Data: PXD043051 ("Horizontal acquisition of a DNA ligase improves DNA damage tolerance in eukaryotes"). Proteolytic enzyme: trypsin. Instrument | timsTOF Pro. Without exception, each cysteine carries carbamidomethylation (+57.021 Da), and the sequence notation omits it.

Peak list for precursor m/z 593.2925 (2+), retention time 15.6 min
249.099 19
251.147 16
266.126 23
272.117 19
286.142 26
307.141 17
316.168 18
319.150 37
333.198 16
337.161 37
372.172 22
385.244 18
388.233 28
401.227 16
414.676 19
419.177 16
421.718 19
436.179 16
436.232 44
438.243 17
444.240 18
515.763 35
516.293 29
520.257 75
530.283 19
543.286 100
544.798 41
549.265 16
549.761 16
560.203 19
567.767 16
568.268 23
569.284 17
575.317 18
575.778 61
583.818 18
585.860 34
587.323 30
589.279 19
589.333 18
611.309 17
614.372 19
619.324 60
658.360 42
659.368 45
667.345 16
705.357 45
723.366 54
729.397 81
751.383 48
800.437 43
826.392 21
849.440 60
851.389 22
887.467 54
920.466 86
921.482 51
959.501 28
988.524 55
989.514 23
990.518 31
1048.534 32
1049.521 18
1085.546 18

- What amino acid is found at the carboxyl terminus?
  Lysine, i.e. K.

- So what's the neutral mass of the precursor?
  A neutral mass of 1184.570 Da follows from (m/z − 1.00728) × 2.

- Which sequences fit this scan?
  HQAVMVGMGQK
Confidence in the match: fairly confident
Competing matches: none

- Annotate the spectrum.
  920.47 -> y(9), 520.26 -> y(5), 619.32 -> y(6), 849.44 -> y(8), 723.37 -> b(7), 705.36 -> b(7)-H2O, 436.23 -> b(4), 337.16 -> b(3), 319.15 -> b(3)-H2O, 1048.53 -> y(10), 266.13 -> b(2), 249.10 -> b(2)-NH3, 401.23 -> internal-AVMV, 419.18 -> internal-MVGM, 549.27 -> b(5)-H2O

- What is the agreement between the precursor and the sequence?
  The m/z should be 593.2970 in theory, so the error is -7.6 ppm.

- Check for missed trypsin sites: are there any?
  No.